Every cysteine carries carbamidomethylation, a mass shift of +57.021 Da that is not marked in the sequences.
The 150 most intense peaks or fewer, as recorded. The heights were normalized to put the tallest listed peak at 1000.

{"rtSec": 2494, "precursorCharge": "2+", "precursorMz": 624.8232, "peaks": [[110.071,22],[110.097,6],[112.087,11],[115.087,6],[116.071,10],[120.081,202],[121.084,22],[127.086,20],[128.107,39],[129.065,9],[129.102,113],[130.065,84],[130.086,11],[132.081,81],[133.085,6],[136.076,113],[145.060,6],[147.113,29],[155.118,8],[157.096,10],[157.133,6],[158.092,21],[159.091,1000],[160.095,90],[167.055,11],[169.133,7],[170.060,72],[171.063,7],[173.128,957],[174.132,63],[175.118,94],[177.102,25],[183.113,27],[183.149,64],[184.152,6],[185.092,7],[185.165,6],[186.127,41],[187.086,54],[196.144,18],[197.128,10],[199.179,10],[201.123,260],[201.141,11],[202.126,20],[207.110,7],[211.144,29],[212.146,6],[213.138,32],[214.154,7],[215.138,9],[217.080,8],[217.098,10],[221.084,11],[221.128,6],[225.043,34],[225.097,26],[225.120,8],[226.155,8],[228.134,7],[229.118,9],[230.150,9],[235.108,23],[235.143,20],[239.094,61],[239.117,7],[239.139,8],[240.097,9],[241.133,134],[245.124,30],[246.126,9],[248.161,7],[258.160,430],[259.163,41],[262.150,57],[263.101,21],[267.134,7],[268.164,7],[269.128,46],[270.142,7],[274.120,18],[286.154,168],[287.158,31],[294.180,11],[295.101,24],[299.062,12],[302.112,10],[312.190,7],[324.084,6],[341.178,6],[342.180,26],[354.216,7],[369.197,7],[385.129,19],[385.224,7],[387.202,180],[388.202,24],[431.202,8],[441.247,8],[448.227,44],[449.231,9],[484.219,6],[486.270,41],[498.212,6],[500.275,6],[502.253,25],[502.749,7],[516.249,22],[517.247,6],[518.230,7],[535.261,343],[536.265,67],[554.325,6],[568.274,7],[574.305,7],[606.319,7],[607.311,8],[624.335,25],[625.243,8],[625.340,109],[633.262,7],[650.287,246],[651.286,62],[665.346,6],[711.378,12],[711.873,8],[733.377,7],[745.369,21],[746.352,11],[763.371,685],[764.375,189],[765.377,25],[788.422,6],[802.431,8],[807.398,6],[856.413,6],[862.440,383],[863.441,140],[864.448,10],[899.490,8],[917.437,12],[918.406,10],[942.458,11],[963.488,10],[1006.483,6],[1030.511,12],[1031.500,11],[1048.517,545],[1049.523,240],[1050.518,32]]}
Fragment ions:
175.118  y1
262.150  y2
448.227  y3
535.261  y4
650.287  y5
763.371  y6
862.440  y7
1048.517  y8
201.123  b2
387.202  b3
486.270  b4
158.092  y1-NH3
245.124  y2-NH3
431.202  y3-NH3
517.247  y4-H2O
518.230  y4-NH3
633.262  y5-NH3
1030.511  y8-H2O
1031.500  y8-NH3
516.249  y8-NH3 2+
183.113  b2-H2O
173.128  a2
229.118  internal LD
258.160  internal VW-CO
274.120  internal SW
286.154  internal VW
385.224  internal VWV
112.087  Imm-R-NH3
159.091  Imm-W
160.095  Imm-W isotope
174.132  a2 isotope
202.126  b2 isotope
246.126  y2-NH3 isotope
259.163  internal VW-CO isotope
287.158  internal VW isotope
388.202  b3 isotope
449.231  y3 isotope
536.265  y4 isotope
651.286  y5 isotope
764.375  y6 isotope
765.377  y6 2nd isotope
863.441  y7 isotope
864.448  y7 2nd isotope
1049.523  y8 isotope
1050.518  y8 2nd isotope
Candidate: TVWVLDSWSR
Match probability: 99%
Modifications: none; Calculated monoisotopic mass: 1247.6299 Da; Error: +1.6 ppm; Share of listed intensity explained: 75%; Bond coverage: 8 of 9; Protein: CMRF35-like molecule 2 (CD300E, Q496F6); Order not shown by the fragments: T1-V2

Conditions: The sample originates from Homo sapiens. Sample conditions: material: urine; clinical group: healthy; extract: protein fraction (ultrafiltration retentate, digested); fraction: fraction 6; method: LC-MS/MS, Q Exactive. Fragmentation = HCD.